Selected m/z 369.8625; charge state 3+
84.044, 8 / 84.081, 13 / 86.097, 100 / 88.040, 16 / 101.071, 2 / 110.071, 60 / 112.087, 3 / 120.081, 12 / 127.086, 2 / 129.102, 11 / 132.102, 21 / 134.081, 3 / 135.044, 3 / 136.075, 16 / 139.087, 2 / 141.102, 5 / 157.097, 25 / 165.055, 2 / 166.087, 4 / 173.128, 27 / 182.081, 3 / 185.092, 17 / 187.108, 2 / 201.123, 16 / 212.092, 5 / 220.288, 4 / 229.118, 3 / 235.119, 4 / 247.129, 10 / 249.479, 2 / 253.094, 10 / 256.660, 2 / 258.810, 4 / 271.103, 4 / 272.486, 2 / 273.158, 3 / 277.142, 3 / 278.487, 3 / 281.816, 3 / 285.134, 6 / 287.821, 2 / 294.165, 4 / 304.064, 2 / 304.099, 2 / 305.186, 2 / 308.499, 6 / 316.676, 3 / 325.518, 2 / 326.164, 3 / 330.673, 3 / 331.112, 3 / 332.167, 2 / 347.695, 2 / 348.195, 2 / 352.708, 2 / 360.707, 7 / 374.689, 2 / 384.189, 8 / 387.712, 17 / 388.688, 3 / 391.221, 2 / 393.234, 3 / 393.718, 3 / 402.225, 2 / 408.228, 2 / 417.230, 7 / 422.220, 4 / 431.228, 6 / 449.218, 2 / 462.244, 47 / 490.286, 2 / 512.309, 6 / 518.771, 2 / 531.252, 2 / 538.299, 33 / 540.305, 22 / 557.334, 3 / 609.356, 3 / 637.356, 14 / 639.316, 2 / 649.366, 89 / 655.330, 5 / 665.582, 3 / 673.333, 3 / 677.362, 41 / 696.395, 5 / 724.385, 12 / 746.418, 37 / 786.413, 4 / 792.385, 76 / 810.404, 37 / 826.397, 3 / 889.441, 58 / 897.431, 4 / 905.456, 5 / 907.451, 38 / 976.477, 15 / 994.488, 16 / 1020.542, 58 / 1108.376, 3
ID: SPHRVFHDL
Reliability: confident
Elemental formula: C50H74N16O13
Theoretical neutral mass: 1106.5621 Da
Error: +3.2 ppm
Bonds covered: 7 of 8
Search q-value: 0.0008
Source protein: Osteopetrosis-associated transmembrane protein 1 (OSTM1, Q86WC4)
Protein positions: 38-46
Taxon: Homo sapiens
Observed mass: 1106.566 Da
Matched peaks: immonium L/I = 86.10, immonium D = 88.04, immonium H = 110.07, immonium R-NH3 = 112.09, immonium F = 120.08, y1 = 132.10, a2 = 157.10, b2 = 185.09, y2-H2O = 229.12, y2 = 247.13, y7(3+) = 308.50, y3 = 384.19, internal-PHR = 391.22, internal-HRV = 393.23, y6(2+) = 393.72, b7-H2O(2+) = 422.22, b7(2+) = 431.23, y7(2+) = 462.24, internal-PHRV = 490.29, y4 = 531.25, internal-HRVF = 540.31, internal-PHRVF = 637.36, a6 = 696.40, b6 = 724.39, y6 = 786.41, b8 = 976.48, y8 = 1020.54

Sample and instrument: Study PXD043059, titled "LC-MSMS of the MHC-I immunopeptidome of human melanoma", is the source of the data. The sample originates from Homo sapiens. Recorded for this sample: extract: MHC class I immunoprecipitated peptides. Note that the peptides were measured with no protease digestion. The measurements were made on orbitrap.